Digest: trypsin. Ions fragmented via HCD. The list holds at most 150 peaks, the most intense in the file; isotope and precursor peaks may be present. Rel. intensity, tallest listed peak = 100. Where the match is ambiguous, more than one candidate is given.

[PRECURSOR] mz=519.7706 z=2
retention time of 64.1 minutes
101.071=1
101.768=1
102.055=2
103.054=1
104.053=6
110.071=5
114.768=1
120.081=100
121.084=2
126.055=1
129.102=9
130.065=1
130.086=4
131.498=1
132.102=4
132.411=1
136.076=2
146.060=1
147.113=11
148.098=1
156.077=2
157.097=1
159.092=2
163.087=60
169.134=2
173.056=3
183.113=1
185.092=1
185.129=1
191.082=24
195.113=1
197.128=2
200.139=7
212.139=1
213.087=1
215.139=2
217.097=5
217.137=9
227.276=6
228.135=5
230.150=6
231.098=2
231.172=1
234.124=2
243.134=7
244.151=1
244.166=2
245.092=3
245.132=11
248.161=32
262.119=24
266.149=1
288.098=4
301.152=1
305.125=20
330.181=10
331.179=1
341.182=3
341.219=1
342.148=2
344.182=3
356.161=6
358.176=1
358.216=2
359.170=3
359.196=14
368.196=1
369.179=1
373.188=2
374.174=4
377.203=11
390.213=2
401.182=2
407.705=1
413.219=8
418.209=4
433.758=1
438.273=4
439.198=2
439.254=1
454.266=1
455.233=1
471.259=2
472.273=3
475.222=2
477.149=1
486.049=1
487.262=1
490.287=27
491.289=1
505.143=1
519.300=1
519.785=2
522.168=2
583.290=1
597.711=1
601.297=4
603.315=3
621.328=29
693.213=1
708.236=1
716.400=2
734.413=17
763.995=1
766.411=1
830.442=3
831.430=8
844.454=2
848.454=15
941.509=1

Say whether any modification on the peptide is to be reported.
Modified: yes (carbamylation on the N-terminus).

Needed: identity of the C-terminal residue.
K, lysine.

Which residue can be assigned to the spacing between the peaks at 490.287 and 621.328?
The difference is 131.041, which corresponds to methionine (M), residue mass 131.040.

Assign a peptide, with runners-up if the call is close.
1. (carb)-FNLMLETK 0.85
2. another sequence or form 0.15

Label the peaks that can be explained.
ion	m/z
F immonium	120.081
a1	163.087
y2	248.161
y5	621.328
y4	490.287
b1	191.082
b2	305.125
y6	734.413
y7	848.454
y3-H2O	359.196
y1	147.113
int(LM)	245.132
y3	377.203
y1-H2O	129.102
int(LM-CO)	217.137
y7-NH3	831.430
int(LE)	243.134
int(NL-CO)	200.139
M immonium	104.053
y2-H2O	230.150
int(MLE-H2O)	356.161
int(NL)	228.135
y1-NH3	130.086
int(MLE)	374.174
b3	418.209
b2-NH3	288.098
y4-H2O	472.273
int(LET)	344.182
y5-H2O	603.315
y7-H2O	830.442
a3	390.213
b3-NH3	401.182
int(ET)	231.098
int(LE-CO)	215.139
y6-H2O	716.400
int(MLET)	475.222
E immonium	102.055
F immonium isotope	121.084
int(LML)	358.216
int(LMLE)	487.262
int(ET-H2O)	213.087
y4 isotope	491.289

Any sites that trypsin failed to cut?
No, none.